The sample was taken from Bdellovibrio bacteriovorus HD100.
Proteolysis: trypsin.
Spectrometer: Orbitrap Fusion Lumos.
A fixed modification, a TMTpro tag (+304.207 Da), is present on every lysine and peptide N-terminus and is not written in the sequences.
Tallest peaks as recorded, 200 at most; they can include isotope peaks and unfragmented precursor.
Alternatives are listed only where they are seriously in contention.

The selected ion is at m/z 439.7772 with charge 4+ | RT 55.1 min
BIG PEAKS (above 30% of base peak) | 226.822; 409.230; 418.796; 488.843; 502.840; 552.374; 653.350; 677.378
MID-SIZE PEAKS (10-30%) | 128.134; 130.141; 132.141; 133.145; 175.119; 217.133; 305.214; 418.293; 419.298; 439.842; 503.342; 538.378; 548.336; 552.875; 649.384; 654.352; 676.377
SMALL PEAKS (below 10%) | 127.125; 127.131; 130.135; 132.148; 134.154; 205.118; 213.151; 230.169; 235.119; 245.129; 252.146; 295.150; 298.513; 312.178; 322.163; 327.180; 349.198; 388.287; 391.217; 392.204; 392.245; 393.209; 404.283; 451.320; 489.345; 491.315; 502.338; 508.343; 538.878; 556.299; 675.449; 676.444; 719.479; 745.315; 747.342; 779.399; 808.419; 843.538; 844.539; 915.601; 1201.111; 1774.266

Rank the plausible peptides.
VKPAVPFPHR
ID confidence: 99%

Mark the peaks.
- 502.840: b(4)++
- 418.796: b(2)++
- 409.230: y(3)
- 653.350: y(5)
- 552.374: b(5)++
- 503.342: b(4)++ isotope
- 419.298: b(2)++ isotope
- 175.119: y(1)
- 654.352: y(5) isotope
- 132.141: reporter
- 305.214: intact tag
- 133.145: reporter
- 128.134: reporter
- 217.133: internal PF-CO
- 552.875: b(5)++ isotope
- 130.141: reporter
- 392.204: y(3)-NH3
- 134.154: reporter
- 556.299: y(4)
- 127.125: reporter
- 132.148: reporter
- 127.131: reporter
- 130.135: reporter
- 404.283: b(1)
- 235.119: internal PH
- 327.180: y(5)++
- 312.178: y(2)
- 295.150: y(2)-NH3
- 391.217: y(3)-H2O
- 245.129: internal PF
- 205.118: y(3)++
- 393.209: y(3)-NH3 isotope

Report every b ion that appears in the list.
b1, b2, b4 and b5.